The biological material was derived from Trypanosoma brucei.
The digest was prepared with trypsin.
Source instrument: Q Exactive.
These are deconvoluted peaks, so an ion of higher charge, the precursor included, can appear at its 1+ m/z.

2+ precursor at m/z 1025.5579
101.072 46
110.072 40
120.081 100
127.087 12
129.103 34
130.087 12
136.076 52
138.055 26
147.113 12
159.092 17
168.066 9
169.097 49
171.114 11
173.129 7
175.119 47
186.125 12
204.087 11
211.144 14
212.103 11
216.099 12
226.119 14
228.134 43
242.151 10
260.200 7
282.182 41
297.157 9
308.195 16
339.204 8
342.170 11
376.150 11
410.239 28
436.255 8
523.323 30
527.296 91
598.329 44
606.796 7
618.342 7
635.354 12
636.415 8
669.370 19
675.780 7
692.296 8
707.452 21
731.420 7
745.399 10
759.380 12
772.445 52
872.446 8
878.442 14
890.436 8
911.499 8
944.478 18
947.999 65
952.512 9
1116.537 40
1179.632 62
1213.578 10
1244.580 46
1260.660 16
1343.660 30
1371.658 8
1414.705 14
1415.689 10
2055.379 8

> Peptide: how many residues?
A total of 21 residues.

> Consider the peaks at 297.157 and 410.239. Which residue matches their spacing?
A difference of 113.082 is observed; it matches leucine or isoleucine (L/I), residue mass 113.084.

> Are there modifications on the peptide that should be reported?
No modifications to list.

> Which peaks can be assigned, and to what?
{"175.12": "y1 +R", "772.45": "y7", "944.48": "y9 +GD", "1116.54": "y11 +GD", "1244.58": "y12 +Q", "1343.66": "y13 +V", "1414.71": "y14 +A", "226.12": "b3 +GAP", "297.16": "b4 +A", "410.24": "b5 +I", "523.32": "b6 +L", "636.42": "b7 +L", "707.45": "b8 +A", "952.51": "y19-18(2+)", "1260.66": "b14-18", "101.07": "a2", "282.18": "int(PAI)", "159.09": "Imm-W"}

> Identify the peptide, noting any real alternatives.
GAPAILLAVQGDGDGAWALVR
How sure: 0.99
Other candidates: none

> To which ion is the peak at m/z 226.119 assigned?
The signal at m/z 226.119 is annotated b3: the first 3 residues (GAP), charge 1+.